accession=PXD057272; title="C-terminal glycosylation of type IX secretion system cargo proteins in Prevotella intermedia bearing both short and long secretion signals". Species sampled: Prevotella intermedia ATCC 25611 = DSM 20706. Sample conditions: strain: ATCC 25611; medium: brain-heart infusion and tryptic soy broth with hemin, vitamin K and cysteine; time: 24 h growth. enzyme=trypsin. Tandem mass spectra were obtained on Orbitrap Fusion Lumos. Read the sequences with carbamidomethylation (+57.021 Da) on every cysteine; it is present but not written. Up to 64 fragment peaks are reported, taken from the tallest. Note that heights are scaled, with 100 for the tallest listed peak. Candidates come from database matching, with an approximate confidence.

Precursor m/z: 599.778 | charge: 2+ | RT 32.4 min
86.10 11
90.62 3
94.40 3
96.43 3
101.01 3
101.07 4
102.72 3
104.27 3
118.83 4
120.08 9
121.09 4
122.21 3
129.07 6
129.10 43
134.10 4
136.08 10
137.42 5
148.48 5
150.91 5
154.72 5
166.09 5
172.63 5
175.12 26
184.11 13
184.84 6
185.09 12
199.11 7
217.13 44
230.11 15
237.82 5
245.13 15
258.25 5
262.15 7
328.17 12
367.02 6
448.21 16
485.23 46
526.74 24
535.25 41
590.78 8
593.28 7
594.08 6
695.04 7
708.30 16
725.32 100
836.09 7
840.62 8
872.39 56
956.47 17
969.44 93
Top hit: GATPFW(+3.99)STGDR, strong, 90%
Molecular formula: C52H75N15O18
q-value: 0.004
Ions assigned:
m/z 101.07: a2
m/z 120.08: Imm-F
m/z 129.07: b2
m/z 175.12: y1
m/z 199.11: internal TP
m/z 217.13: internal PF-CO
m/z 230.11: b3
m/z 245.13: internal PF
m/z 448.21: y4
m/z 485.23: y8^2
m/z 526.74: y9-H2O^2
m/z 535.25: y5
m/z 590.78: prec-H2O^2
m/z 708.30: y6-NH3
m/z 725.32: y6
m/z 872.39: y7
m/z 969.44: y8